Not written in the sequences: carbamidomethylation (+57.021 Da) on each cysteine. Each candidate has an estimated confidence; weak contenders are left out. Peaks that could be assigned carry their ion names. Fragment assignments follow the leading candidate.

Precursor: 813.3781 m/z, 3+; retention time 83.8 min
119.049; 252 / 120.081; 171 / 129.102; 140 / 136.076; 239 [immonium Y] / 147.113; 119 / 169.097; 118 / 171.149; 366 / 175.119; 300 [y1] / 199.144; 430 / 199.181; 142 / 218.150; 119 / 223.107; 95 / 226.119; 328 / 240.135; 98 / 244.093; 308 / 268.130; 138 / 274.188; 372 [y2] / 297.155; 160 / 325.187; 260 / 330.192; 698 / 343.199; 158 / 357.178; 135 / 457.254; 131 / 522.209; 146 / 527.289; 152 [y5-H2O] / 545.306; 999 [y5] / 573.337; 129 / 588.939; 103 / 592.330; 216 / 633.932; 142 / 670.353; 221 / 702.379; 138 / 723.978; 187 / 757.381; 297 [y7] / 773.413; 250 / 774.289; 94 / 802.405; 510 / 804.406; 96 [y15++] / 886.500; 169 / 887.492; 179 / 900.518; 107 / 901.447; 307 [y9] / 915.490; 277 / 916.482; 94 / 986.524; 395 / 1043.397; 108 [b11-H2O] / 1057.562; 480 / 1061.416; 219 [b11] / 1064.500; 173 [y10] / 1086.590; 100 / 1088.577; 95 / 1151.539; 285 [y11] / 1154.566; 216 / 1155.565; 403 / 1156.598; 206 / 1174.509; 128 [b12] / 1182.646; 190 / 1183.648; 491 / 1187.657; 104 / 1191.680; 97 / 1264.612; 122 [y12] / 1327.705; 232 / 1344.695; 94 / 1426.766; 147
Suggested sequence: PCGTDGSVGTELISYGSPDPSSVR
How sure: 0.90
Formula: C101H160N28O40S
Error: +2.4 ppm
Explained intensity: 26%
Cleavages seen: 10 of 23
Source protein: Long-chain-fatty-acid--AMP ligase FadD26 (fadD26, P9WQ43)
Residues: 364-387
Species: Mycobacterium tuberculosis
Neutral mass: 2437.112 Da

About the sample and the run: The sample analysed here came from Mycobacterium tuberculosis H37Rv. The protease here was trypsin. Spectrometer: Orbitrap Eclipse.